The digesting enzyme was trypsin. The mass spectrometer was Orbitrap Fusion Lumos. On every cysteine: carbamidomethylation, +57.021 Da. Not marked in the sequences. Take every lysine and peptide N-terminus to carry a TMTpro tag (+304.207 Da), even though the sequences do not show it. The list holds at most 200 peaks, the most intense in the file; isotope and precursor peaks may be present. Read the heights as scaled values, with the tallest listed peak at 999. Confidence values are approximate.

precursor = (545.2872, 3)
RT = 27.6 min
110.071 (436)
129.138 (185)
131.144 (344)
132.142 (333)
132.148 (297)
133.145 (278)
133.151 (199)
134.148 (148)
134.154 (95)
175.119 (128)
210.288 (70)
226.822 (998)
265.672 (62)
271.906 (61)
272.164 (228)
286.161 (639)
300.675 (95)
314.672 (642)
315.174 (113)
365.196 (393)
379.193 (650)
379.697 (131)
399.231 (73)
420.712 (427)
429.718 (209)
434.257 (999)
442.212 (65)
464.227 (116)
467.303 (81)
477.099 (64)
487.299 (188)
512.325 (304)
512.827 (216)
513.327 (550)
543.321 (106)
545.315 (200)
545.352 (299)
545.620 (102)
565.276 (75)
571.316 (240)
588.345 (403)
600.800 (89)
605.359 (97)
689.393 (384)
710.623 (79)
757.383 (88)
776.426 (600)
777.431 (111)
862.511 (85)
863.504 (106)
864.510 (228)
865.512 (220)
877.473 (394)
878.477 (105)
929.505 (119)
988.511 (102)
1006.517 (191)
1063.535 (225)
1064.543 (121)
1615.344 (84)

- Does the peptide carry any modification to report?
  No, there is none to report.

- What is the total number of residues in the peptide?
  Residues: 12.

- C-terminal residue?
  Arginine, symbol R.

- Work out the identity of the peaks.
  y1+ +R at 175.119 | y4+ +AQI at 487.299 | y5+ +T at 588.345 | y6+ +T at 689.393 | y7+ +S at 776.426 | y8+ +T at 877.473 | y9+ +E at 1006.517 | y10+ +G at 1063.535 | y11++ +H at 600.800 | b1+ +E at 434.257 | b2+ +H at 571.316 | b2++ at 286.161 | b3++ +G at 314.672 | b4+ +E at 757.383 | b4++ at 379.193 | b5++ +T at 429.718 | y3-NH3+ at 399.231 | y9-H2O+ at 988.511 | b5-H2O++ at 420.712 | b6-H2O++ at 464.227 | b8-H2O++ at 565.276 | a2+ at 543.321 | imm H at 110.071 | reporter at 129.138 | reporter at 131.144 | reporter at 132.142 | reporter at 132.148 | reporter at 133.145 | reporter at 133.151 | reporter at 134.148 | reporter at 134.154 | b3++ isotope at 315.174 | b4++ isotope at 379.697 | y7+ isotope at 777.431 | y8+ isotope at 878.477 | y10+ isotope at 1064.543

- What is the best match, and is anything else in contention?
  EHGETSTTAQIR
Reliability: 0.99
Close rivals: none close

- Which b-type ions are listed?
  b1, b2, b3, b4 and b5.